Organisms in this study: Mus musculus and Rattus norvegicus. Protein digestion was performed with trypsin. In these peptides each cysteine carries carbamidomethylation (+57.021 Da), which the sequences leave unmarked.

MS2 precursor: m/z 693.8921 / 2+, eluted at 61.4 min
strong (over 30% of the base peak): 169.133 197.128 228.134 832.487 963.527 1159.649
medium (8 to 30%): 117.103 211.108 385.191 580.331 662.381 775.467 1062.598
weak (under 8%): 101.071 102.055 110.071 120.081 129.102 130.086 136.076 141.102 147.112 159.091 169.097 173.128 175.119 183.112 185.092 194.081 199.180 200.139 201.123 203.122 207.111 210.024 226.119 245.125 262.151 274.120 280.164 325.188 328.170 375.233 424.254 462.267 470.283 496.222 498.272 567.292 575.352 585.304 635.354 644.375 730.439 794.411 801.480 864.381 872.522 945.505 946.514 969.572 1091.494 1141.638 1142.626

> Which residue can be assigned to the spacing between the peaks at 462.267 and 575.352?
The gap comes to 113.085. The residue that fits is leucine or isoleucine (L/I), residue mass 113.084.

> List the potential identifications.
VQPVMGISLSLSR, firm

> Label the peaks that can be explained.
101.071 is immonium Q, 169.133 is internal-PV-CO, 173.128 is internal-IS-CO, 175.119 is y1, 183.112 is internal-IS-H2O, 197.128 is internal-PV, 200.139 is a2, 201.123 is internal-IS, 211.108 is b2-NH3, 226.119 is internal-QP, 228.134 is b2, 245.125 is y2-NH3, 262.151 is y2, 325.188 is b3, 328.170 is internal-PVM, 375.233 is y3, 385.191 is internal-PVMG, 424.254 is b4, 462.267 is y4, 498.272 is internal-PVMGI, 575.352 is y5, 580.331 is y11^2+, 585.304 is internal-PVMGIS, 635.354 is y12-H2O^2+, 644.375 is y6-H2O, 662.381 is y6, 775.467 is y7, 832.487 is y8, 963.527 is y9, 1062.598 is y10, 1141.638 is y11-H2O, 1142.626 is y11-NH3, 1159.649 is y11

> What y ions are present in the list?
y1, y2, y3, y4, y5, y6, y7, y8, y9, y10 and y11.

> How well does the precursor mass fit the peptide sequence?
Against the calculated m/z of 693.8923, the error is -0.3 ppm.

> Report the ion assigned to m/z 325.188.
The signal at m/z 325.188 corresponds to b3, namely the first 3 residues (VQP), charge 1+.

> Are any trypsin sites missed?
No missed sites.